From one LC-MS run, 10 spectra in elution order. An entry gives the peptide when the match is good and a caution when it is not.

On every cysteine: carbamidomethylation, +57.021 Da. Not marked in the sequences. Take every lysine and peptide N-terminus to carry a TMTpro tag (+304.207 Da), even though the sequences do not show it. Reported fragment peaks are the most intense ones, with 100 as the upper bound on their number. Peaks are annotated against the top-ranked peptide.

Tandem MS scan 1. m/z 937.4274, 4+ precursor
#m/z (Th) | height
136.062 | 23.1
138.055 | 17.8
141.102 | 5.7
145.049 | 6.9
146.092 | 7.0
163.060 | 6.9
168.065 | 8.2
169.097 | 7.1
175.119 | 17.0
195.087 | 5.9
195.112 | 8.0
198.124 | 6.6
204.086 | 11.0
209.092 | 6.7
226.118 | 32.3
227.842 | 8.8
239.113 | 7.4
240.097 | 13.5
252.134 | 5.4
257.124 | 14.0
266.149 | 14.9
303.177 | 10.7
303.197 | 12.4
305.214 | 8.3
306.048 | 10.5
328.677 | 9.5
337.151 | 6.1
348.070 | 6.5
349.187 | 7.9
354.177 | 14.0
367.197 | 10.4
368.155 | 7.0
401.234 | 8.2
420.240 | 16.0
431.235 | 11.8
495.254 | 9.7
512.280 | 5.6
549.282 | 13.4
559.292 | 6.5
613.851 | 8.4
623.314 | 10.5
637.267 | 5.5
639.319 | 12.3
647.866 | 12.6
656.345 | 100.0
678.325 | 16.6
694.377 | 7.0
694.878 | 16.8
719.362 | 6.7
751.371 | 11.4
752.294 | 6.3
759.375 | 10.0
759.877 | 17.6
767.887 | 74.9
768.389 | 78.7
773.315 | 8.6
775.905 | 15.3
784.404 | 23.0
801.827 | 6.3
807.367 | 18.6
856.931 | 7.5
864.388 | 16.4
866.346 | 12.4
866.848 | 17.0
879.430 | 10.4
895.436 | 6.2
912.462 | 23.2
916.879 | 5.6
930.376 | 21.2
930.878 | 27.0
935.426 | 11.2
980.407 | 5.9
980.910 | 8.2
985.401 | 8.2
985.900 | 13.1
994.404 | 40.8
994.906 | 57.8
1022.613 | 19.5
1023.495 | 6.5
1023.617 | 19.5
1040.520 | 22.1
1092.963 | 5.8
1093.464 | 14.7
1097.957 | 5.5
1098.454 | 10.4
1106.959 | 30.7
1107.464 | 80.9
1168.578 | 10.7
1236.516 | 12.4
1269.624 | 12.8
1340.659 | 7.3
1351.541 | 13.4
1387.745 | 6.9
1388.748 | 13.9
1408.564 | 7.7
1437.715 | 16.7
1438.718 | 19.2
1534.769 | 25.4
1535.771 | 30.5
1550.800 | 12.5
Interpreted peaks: -
Rank 1: unidentified

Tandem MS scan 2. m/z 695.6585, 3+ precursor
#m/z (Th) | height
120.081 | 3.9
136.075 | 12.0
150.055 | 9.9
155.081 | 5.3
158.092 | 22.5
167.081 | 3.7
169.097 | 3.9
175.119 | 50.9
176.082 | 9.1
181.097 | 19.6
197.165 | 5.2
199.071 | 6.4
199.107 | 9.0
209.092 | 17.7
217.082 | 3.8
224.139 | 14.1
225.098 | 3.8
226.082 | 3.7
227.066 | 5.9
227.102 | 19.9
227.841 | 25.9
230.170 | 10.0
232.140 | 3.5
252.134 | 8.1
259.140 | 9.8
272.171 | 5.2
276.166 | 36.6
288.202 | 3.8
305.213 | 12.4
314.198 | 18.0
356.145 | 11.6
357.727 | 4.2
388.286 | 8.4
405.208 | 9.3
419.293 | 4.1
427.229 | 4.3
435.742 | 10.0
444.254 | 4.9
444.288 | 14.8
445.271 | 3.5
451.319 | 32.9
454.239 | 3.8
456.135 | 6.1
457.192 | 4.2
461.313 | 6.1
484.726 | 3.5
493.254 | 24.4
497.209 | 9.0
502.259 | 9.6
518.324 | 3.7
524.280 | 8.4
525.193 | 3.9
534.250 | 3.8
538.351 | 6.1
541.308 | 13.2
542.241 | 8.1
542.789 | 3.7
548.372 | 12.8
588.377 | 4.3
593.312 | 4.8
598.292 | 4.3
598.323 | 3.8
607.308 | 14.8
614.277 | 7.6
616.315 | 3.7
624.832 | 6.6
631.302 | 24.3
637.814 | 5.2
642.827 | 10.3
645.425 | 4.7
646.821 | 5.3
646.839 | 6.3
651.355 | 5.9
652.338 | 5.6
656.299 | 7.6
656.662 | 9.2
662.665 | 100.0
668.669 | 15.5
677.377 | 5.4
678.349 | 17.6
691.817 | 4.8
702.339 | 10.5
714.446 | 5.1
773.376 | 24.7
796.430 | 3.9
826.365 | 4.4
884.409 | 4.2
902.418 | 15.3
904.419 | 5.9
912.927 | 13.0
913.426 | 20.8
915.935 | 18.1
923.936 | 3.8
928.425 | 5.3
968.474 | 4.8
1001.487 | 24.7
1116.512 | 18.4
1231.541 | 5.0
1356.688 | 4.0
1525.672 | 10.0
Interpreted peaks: 175.119 y1, 276.166 y2, 405.208 y3, 534.250 y4, 631.302 y5, 702.339 y6, 773.376 y7, 902.418 y8, 1001.487 y9, 1116.512 y10, 1231.541 y11, 461.313 b1, 484.726 b5++, 542.241 b6++, 656.299 b8++, 691.817 b9++, 158.092 y1-NH3, 259.140 y2-NH3, 614.277 y5-NH3, 884.409 y8-H2O, 1525.672 y14-H3PO4, 314.198 b3-H3PO4++, 435.742 b5-H3PO4++, 493.254 b6-H3PO4++, 542.789 b7-H3PO4++, 607.308 b8-H3PO4++, 642.827 b9-H3PO4++, 678.349 b10-H3PO4++, 662.665 prec-H3PO4+++, 169.097 int AP, 199.107 int PE-CO, 209.092 int PE-H2O, 227.102 int PE, 356.145 int PEE, 457.192 int PEET, 305.213 tag ion
Rank 1: RPS(ph)QDDVEAAPEETR picked at isotope +1
Probability correct: 0.99
Molecular formula: C76[13C]7H136N23[15N]2O35P; Order taken from the database: P2-Q4

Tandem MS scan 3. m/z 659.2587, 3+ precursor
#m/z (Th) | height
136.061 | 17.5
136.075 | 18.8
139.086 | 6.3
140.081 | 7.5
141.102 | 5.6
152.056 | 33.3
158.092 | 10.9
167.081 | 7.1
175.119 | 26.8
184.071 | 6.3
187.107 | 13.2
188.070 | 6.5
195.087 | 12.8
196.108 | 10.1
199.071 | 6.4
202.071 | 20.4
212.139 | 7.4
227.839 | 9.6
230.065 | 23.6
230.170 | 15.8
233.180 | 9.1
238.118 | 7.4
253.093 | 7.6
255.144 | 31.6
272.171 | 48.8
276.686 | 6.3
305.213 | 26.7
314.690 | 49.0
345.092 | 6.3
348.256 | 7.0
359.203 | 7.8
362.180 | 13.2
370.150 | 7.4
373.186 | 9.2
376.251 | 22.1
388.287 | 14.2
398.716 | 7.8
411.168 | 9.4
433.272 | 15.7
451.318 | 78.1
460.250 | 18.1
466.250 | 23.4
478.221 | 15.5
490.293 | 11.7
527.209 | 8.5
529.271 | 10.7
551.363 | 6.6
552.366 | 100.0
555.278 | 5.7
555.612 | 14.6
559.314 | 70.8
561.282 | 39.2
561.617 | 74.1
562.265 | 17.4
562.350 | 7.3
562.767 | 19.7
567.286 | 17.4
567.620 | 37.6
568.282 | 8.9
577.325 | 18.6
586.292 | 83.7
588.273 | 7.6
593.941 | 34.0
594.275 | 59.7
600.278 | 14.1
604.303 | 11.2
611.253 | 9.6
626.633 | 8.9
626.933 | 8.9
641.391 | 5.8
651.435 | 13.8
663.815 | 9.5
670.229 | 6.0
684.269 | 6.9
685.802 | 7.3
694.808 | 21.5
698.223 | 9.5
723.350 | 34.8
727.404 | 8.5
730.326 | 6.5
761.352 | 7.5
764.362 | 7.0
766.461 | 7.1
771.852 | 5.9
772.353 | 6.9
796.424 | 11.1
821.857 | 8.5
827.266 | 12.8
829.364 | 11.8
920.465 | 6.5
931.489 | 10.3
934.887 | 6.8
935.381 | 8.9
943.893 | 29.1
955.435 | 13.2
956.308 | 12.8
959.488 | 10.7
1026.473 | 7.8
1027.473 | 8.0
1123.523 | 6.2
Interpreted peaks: 175.119 y1, 272.171 y2, 359.203 y3, 460.250 y4, 684.269 y6, 411.168 y7++, 376.251 b1, 433.272 b2, 490.293 b3, 158.092 y1-NH3, 255.144 y2-NH3, 529.271 y5-H3PO4, 586.292 y6-H3PO4, 723.350 y7-H3PO4, 362.180 y7-H3PO4++, 527.209 y9-H3PO4++, 611.253 y11-H3PO4++, 559.314 b4-H3PO4, 727.404 b6-H3PO4, 348.256 a1, 136.075 immonium Y, 305.213 tag ion
Rank 1: AGGS(ph)PAS(ph)YHGS(ph)TSPR
Probability correct: 0.65
Other contenders: AGGS(ph)PASY(ph)HGS(ph)TSPR [0.30]

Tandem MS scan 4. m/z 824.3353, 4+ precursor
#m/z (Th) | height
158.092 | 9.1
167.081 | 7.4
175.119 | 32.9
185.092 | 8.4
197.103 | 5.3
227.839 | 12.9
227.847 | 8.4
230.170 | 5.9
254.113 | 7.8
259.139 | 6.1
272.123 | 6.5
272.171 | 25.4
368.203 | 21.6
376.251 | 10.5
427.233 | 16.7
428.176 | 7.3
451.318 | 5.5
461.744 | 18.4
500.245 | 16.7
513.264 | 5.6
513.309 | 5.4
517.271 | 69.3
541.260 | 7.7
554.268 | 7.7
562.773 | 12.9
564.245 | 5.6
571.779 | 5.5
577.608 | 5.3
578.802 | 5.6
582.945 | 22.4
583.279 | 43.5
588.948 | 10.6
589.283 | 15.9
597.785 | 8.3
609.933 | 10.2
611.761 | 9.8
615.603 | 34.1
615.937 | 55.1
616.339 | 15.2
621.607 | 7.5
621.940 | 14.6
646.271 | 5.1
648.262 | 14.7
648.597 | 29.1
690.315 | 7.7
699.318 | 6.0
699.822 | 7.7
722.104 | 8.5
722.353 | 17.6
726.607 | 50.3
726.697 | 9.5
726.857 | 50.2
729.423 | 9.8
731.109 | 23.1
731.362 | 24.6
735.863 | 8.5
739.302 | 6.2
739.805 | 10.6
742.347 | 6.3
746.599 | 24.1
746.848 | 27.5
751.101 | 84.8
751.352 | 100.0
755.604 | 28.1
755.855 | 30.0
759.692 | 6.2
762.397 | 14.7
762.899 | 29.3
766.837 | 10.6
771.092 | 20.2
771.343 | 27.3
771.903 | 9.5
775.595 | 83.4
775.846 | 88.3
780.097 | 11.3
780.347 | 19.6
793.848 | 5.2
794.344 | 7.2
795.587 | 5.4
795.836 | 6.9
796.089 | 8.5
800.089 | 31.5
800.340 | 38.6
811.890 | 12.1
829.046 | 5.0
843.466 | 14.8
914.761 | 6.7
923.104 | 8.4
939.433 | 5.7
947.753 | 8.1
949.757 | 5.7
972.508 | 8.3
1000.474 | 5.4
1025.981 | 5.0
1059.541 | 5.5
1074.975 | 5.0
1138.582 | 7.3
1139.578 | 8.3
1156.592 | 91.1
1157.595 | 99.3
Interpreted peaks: 175.119 y1, 517.271 y5, 259.139 y5++, 616.339 y6, 729.423 y7, 843.466 y8, 972.508 y9, 1059.541 y10, 1156.592 y11, 578.802 y11++, 541.260 y15+++, 376.251 b1, 513.309 b2, 158.092 y1-NH3, 500.245 y5-NH3, 1138.582 y11-H2O, 762.397 y15-H3PO4++, 427.233 b5-H3PO4++, 611.761 b8-H3PO4++, 1139.578 y11-H2O M+1, 1157.595 y11 M+1
Rank 1: AHS(ph)RDS(ph)SDS(ph)ADGRAT(ph)PSENLVPSSAR
Probability correct: 0.45
Other contenders: AHS(ph)RDSS(ph)DS(ph)ADGRAT(ph)PSENLVPSSAR [0.40]; AHS(ph)RDS(ph)S(ph)DSADGRAT(ph)PSENLVPSSAR [0.05]

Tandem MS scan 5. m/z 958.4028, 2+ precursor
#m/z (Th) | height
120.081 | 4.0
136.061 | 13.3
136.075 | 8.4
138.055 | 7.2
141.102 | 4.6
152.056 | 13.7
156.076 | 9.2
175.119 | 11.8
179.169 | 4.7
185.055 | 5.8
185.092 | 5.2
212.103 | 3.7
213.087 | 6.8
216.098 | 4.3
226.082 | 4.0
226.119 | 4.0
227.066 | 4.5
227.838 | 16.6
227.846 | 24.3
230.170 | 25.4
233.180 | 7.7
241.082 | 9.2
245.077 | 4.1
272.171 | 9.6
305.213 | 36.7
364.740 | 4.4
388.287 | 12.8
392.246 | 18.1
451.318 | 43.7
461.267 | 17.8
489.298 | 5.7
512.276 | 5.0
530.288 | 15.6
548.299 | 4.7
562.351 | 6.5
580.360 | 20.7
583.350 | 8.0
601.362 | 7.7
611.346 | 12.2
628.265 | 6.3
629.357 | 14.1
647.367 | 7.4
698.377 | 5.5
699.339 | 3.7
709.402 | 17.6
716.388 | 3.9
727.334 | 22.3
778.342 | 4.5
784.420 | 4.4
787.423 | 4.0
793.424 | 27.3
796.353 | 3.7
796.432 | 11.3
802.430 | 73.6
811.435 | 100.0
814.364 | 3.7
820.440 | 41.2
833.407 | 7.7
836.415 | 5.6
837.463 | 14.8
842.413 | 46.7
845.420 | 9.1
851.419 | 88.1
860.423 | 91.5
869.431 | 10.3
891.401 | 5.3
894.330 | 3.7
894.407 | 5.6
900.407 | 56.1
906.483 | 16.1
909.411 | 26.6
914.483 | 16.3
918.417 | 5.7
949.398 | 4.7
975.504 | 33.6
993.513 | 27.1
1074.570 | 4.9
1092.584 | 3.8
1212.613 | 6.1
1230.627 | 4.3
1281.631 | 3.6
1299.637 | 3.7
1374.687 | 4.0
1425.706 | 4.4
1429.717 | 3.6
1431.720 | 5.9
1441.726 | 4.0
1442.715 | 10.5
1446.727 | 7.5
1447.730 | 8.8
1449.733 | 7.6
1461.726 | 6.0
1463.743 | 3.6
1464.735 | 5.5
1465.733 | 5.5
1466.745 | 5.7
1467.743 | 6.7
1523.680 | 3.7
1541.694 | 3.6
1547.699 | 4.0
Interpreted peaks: 451.318 y1, 580.360 y2, 709.402 y3, 837.463 y4, 392.246 b1, 562.351 y2-H2O, 820.440 y4-NH3, 906.483 y5-H3PO4, 993.513 y6-H3PO4, 1092.584 y7-H3PO4, 461.267 b2-H3PO4, 628.265 b3-H3PO4, 727.334 b4-H3PO4, 814.364 b5-H3PO4, 894.330 b5-H2O, 909.411 prec-H3PO4++, 949.398 prec-H2O++, 305.213 tag ion
Rank 1: SS(ph)S(ph)VSS(ph)QEEK
Probability correct: 0.90
Other contenders: SS(ph)SVS(ph)S(ph)QEEK [0.05]
Molecular formula: C57[13C]14H123N14[15N]4O36P3; Order taken from the database: S2-S6

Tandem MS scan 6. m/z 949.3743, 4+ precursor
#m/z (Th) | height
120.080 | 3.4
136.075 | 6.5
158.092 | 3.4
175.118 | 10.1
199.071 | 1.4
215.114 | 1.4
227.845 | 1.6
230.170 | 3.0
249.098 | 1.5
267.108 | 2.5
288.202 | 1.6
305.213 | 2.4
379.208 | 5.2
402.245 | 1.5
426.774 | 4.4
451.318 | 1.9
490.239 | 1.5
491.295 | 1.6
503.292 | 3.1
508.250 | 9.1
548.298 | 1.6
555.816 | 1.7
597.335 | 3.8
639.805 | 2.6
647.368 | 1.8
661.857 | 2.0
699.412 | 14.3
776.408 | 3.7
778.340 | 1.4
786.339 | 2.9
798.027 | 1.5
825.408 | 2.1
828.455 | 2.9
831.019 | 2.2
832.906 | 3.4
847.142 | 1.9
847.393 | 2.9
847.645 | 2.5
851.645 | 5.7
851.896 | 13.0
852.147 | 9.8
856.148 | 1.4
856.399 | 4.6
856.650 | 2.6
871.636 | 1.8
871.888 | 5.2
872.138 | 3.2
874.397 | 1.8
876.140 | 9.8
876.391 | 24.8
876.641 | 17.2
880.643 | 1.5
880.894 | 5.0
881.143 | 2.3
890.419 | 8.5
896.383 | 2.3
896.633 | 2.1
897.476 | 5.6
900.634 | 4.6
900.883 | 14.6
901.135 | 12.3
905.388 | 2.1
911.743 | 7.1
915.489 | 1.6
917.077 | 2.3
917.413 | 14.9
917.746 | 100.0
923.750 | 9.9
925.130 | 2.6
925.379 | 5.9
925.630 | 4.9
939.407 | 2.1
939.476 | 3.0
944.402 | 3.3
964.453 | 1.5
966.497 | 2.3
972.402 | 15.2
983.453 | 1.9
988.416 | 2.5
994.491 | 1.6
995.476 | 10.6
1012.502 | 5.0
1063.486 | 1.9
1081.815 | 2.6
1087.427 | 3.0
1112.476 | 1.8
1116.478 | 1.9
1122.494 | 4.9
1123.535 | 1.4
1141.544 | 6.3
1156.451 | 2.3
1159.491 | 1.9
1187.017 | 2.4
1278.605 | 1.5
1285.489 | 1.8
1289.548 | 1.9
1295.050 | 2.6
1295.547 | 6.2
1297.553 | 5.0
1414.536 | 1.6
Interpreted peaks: 175.118 y1, 288.202 y2, 402.245 y3, 503.292 y4, 699.412 y6, 828.455 y7, 915.489 y8, 426.774 b2++, 491.295 b3++, 555.816 b4++, 158.092 y1-NH3, 897.476 y8-H2O, 1012.502 y9-NH3, 1141.544 y10-NH3, 1278.605 y11-NH3, 639.805 y11-NH3++, 597.335 b5-H3PO4++, 661.857 b6-H3PO4++, 874.397 b9-H3PO4++, 136.075 immonium Y, 305.213 tag ion
Rank 1: KDEET(ph)EES(ph)EY(ph)DS(ph)EHENSEPVTNIR
Probability correct: 0.98
Molecular formula: C132[13C]14H230N34[15N]4O71P4; Order taken from the database: K1-D2, T5-N16, P19-V20

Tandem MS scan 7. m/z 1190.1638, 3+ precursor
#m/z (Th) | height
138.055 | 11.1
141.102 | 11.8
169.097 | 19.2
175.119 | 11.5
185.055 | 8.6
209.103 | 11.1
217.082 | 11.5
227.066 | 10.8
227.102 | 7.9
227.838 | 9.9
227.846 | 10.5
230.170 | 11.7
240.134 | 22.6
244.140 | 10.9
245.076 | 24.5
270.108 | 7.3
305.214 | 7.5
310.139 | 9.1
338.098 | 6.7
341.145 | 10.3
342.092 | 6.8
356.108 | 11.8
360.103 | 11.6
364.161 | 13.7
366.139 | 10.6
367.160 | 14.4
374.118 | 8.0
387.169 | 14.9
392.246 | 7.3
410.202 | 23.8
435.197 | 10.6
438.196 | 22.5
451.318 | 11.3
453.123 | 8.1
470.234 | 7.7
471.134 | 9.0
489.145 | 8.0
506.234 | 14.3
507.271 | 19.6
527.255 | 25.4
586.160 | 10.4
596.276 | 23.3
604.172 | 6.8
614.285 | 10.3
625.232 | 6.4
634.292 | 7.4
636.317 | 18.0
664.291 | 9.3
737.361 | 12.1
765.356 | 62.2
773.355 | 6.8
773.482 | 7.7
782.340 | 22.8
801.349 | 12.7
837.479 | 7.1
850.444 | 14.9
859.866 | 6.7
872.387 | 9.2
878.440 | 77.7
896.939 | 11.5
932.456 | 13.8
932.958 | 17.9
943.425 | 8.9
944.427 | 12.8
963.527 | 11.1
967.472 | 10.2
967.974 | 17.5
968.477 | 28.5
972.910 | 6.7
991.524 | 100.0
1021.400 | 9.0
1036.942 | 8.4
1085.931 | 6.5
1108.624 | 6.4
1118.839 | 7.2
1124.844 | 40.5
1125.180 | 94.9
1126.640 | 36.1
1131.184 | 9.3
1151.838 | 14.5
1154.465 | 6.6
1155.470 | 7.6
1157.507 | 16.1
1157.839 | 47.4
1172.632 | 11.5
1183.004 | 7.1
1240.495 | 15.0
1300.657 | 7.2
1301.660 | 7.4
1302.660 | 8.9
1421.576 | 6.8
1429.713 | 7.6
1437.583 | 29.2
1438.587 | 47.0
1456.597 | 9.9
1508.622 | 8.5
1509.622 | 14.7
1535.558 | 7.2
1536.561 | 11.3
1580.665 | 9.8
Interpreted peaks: 175.119 y1, 625.232 y5, 392.246 b1, 507.271 b2, 636.317 b3, 765.356 b4, 878.440 b5, 991.524 b6, 1300.657 b9, 967.472 b16++, 244.140 y2-H3PO4, 470.234 y4-H3PO4, 527.255 y5-H3PO4, 1535.558 y15-H3PO4, 737.361 a4, 850.444 a5, 963.527 a6, 240.134 int AAP, 270.108 int PDG, 310.139 int PPD, 341.145 int PDGA, 356.108 int DEE-H2O, 364.161 int PEH, 367.160 int PPDG, 374.118 int DEE, 435.197 int APEH, 438.196 int PPDGA, 506.234 int PEHAA, 305.214 tag ion, 967.974 b16++ M+1, 968.477 b16++ M+2, 1301.660 b9 M+1, 1302.660 b9 M+2, 1536.561 y15-H3PO4 M+1
Rank 1: SDEELLPPDGAPEHAAPGEGAEDADS(ph)GPES(ph)R picked at isotope +2
Probability correct: 0.90
Molecular formula: C135[13C]7H219N37[15N]2O64P2; Order taken from the database: P7-D9, G10-A16, P17-S26, G27-S30

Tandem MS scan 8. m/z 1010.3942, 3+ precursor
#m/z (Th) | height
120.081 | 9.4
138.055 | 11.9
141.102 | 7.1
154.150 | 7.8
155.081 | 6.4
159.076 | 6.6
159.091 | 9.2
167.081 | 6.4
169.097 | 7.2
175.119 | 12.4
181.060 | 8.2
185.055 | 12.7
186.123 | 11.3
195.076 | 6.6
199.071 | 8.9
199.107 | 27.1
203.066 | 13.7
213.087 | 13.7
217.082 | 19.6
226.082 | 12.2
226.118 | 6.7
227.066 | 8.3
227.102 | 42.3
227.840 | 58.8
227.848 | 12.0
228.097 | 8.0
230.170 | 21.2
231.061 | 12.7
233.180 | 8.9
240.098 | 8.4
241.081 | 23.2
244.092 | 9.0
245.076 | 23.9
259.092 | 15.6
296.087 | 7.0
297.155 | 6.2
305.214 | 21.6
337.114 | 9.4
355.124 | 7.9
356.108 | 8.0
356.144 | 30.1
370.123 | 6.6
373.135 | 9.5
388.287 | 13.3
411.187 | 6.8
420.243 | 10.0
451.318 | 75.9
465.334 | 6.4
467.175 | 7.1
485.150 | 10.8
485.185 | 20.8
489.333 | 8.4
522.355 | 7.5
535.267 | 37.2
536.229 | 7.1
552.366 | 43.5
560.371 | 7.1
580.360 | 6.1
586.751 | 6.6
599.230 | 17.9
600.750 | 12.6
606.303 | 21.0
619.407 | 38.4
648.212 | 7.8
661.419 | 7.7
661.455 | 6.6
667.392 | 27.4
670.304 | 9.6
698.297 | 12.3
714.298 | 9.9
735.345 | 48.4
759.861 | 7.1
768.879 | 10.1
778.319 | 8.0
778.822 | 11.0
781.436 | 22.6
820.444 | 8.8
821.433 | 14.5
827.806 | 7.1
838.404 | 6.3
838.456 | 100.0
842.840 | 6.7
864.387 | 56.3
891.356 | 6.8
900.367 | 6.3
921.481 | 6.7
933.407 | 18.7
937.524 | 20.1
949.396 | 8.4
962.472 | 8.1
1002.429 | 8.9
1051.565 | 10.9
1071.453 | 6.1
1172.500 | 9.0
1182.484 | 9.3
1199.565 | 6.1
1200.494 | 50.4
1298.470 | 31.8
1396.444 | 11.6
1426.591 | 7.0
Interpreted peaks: 451.318 y1, 552.366 y2, 667.392 y3, 781.436 y4, 838.456 y5, 937.524 y6, 1051.565 y7, 420.243 b1, 535.267 b2, 606.303 b3, 735.345 b4, 864.387 b5, 820.444 y5-H2O, 821.433 y5-NH3, 759.861 y11-NH3++, 933.407 b6-H3PO4, 1396.444 b9-H3PO4, 355.124 int EEN-H2O, 356.144 int EPE, 373.135 int EEN, 485.185 int EPEE, 599.230 int PEEEN, 698.297 int PEEENV, 305.214 tag ion
Rank 1: DDAEES(ph)S(ph)S(ph)EPEEENVGNDTK
Probability correct: 0.95
Molecular formula: C100[13C]14H182N25[15N]4O60P3; Order taken from the database: S6-E13

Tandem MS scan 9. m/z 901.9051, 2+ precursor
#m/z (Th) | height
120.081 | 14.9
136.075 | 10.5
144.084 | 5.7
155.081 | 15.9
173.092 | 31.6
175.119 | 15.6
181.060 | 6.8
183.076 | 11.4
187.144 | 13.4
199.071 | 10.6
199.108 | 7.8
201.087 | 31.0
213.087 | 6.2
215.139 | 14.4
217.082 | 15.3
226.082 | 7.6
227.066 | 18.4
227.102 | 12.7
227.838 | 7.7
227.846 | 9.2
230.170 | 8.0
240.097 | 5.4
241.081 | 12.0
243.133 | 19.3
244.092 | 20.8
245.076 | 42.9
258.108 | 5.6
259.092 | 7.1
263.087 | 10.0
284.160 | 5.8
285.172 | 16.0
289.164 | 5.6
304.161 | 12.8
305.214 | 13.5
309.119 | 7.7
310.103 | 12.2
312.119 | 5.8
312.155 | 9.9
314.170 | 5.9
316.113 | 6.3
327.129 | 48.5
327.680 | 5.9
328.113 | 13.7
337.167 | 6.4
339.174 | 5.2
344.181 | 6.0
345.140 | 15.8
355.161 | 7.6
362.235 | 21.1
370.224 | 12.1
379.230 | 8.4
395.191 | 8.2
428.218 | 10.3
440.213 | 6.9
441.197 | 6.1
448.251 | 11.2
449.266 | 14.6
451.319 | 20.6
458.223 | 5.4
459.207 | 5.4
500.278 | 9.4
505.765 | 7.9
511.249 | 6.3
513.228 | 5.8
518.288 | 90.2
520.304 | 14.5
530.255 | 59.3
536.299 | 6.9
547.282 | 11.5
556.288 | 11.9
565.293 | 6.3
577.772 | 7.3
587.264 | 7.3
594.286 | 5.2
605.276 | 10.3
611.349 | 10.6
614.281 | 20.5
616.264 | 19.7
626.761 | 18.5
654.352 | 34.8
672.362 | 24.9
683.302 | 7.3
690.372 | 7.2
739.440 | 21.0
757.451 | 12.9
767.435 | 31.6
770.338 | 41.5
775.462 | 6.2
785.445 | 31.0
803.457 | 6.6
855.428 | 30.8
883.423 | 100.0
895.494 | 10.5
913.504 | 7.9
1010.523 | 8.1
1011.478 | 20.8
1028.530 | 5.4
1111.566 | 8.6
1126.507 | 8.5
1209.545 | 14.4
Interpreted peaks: 263.087 y2, 362.235 b1, 449.266 b2, 616.264 b3, 770.338 b5, 883.423 b6, 1011.478 b7, 1126.507 b8, 245.076 y2-H2O, 316.113 y3-H2O, 518.288 b3-H3PO4, 672.362 b5-H3PO4, 785.445 b6-H3PO4, 913.504 b7-H3PO4, 1028.530 b8-H3PO4, 1209.545 b9-H2O, 855.428 a6, 314.170 int LEA, 327.129 int QDT-H2O, 344.181 int TLE, 345.140 int QDT, 458.223 int IQDT, 459.207 int DTLE, 511.249 int PGIQD, 305.214 tag ion
Rank 1: GSS(ph)PGIQDTLEAED
Probability correct: 0.99
Molecular formula: C65[13C]7H117N16[15N]2O33P; Order taken from the database: P4-G5, T9-A12, E13-D14

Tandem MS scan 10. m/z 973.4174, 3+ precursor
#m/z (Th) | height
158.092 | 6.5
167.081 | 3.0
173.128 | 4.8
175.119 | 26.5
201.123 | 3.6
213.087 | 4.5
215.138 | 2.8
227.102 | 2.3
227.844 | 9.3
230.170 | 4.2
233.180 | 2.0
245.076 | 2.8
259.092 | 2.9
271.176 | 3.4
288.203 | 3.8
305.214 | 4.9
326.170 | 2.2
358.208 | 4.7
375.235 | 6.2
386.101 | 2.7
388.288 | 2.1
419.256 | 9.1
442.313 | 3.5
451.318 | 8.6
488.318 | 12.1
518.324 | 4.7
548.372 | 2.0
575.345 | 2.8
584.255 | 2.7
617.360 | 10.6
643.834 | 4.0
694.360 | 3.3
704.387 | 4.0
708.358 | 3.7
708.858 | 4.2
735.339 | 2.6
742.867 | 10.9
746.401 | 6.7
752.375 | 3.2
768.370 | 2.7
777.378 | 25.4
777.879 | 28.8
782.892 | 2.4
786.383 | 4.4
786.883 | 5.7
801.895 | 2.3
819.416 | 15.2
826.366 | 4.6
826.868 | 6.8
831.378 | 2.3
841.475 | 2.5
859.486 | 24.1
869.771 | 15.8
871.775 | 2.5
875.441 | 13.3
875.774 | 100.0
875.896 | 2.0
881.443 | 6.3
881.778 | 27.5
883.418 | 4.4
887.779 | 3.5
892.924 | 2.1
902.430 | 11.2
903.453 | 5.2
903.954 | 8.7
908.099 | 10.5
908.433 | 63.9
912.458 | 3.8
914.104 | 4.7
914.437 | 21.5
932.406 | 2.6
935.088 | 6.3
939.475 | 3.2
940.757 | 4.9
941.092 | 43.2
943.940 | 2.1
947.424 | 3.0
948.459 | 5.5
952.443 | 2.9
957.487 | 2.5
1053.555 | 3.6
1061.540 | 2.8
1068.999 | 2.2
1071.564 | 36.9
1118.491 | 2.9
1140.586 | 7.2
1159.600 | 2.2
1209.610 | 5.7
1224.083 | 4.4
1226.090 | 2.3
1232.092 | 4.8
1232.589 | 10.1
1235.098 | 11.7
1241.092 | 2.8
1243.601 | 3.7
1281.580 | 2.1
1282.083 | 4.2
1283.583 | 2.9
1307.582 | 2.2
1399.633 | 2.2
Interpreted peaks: 175.119 y1, 288.203 y2, 375.235 y3, 488.318 y4, 617.360 y5, 746.401 y6, 859.486 y7, 1071.564 y9, 419.256 b1, 518.324 b2, 575.345 b3, 704.387 b4, 819.416 b5, 948.459 b6, 1061.540 b7, 158.092 y1-NH3, 271.176 y2-NH3, 358.208 y3-NH3, 841.475 y7-H2O, 957.487 y8-NH3, 1053.555 y9-H2O, 1140.586 y10-H3PO4, 1307.582 y11-H3PO4, 643.834 b9-H3PO4++, 708.358 b10-H3PO4++, 940.757 prec-H3PO4+++, 326.170 int PDI, 584.255 int PDIEE, 305.214 tag ion, 708.858 b10-H3PO4++ M+1
Rank 1: NVGEDELS(ph)RES(ph)S(ph)PDIEEISLR
Probability correct: 0.95
Molecular formula: C105[13C]7H188N29[15N]2O53P3; Order taken from the database: S8-S12, P13-D14

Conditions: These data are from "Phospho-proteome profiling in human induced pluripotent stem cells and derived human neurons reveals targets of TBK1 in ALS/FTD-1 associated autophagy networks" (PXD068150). This sample is of Homo sapiens origin. The study identifies TBK1 phosphorylation targets linked to ALS/FTD by comparing isogenic induced pluripotent stem cell lines with different TBK1 genotypes, both as proliferating stem cells and as induced excitatory neurons. Samples were multiplexed with TMTpro 18-plex labels and analysed by phosphoproteomics normalised to protein abundance. Sample conditions: method: TMTpro 18-plex, Orbitrap HCD MS2. The digesting enzyme was trypsin. Fragmented by HCD.